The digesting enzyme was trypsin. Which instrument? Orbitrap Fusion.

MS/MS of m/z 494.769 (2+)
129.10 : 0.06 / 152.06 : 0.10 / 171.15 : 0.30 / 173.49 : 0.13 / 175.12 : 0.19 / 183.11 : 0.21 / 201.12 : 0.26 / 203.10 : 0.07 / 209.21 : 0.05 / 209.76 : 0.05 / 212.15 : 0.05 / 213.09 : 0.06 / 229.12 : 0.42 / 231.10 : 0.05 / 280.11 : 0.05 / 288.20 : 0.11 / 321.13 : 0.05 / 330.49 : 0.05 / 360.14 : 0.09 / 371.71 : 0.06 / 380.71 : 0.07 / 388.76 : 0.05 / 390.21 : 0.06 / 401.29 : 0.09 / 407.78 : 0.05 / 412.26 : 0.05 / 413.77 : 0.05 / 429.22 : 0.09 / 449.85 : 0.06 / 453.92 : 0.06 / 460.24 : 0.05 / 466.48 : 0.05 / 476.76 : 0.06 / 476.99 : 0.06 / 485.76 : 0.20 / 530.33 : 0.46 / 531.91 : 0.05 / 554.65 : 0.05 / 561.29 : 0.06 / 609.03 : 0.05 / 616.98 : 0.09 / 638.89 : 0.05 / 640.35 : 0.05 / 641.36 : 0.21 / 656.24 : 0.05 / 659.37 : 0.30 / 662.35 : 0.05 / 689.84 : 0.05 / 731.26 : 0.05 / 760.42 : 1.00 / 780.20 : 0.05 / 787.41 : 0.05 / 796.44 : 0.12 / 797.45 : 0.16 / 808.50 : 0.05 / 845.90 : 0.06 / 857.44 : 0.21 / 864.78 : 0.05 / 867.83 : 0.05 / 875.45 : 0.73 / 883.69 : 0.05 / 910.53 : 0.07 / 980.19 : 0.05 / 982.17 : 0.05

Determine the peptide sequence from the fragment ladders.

The uncharged mass of the precursor at m/z 494.769 (2+) is 987.523 Da.

Here is the y series, read from the C-terminus and starting from water plus a proton (19.018):
y1 175.12: +156.10 = R
y2 288.20: +113.08 = L/I
y3 401.29: +113.09 = L/I
y4 530.33: +129.04 = E
y5 659.37: +129.04 = E
y6 760.42: +101.05 = T
y7 875.45: +115.03 = D
Remainder from the last y ion to MH+: 113.08 = L/I

Matched to LDTEELLR, 987.524 Da calc. The ladders do not distinguish L from I.

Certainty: 99%
Annotation:
mz,ion
175.12,y1
201.12,a2
203.10,TE-CO internal
213.09,TE-H2O internal
229.12,b2
231.10,TE internal
288.20,y2
360.14,TEE internal
371.71,y6-H2O^2
380.71,y6^2
401.29,y3
429.22,y7-H2O^2
485.76,parent-H2O^2
530.33,y4
641.36,y5-H2O
659.37,y5
760.42,y6
857.44,y7-H2O
875.45,y7